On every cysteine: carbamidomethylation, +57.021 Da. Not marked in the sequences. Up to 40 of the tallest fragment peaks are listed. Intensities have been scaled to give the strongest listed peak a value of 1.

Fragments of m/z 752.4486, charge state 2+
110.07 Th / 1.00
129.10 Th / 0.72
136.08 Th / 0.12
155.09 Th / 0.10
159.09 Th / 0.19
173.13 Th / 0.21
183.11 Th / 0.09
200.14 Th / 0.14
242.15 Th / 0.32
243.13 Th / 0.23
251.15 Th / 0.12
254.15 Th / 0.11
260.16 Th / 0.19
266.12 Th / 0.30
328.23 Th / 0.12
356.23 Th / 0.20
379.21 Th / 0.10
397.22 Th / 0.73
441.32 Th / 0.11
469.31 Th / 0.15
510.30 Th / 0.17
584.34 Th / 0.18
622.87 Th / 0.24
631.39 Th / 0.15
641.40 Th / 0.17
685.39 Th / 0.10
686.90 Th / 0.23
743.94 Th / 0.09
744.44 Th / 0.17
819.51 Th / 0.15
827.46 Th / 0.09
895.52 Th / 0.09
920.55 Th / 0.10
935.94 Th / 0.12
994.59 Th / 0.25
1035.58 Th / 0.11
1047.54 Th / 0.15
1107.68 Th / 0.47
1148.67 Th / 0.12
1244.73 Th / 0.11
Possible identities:
* KAGVIDTPLVIHQL, 99%
Calculated monoisotopic mass: 1502.8821 Da | Share of listed intensity explained: 72% | From protein: Myosin motor domain-containing protein (NEMVEDRAFT_v1g4553, A7RUF9) | Position in protein: 149-162 | Protein's organism: Nematostella vectensis | Neutral mass: 1502.883 Da | Specificity: one end was not made by the enzyme
What each peak is:
- 110.07: Imm-H
- 183.11: b2-NH3
- 200.14: b2
- 242.15: y2-H2O
- 243.13: y2-NH3
- 251.15: internal IH
- 260.16: y2
- 266.12: internal HQ
- 328.23: a4
- 356.23: b4
- 379.21: y3-H2O
- 397.22: y3
- 441.32: a5
- 469.31: b5
- 510.30: y4
- 584.34: b6
- 622.87: b12++
- 685.39: b7
- 686.90: b13++
- 819.51: y7
- 895.52: b9
- 920.55: y8
- 994.59: b10
- 1035.58: y9
- 1107.68: b11
- 1148.67: y10
- 1244.73: b12

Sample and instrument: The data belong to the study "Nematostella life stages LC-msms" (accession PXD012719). The sample was taken from Nematostella vectensis. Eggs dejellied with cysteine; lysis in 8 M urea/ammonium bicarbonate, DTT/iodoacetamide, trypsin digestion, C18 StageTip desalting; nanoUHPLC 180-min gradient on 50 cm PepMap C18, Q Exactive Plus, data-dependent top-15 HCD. The protein sample was treated with trypsin for digestion. Fragmentation = HCD.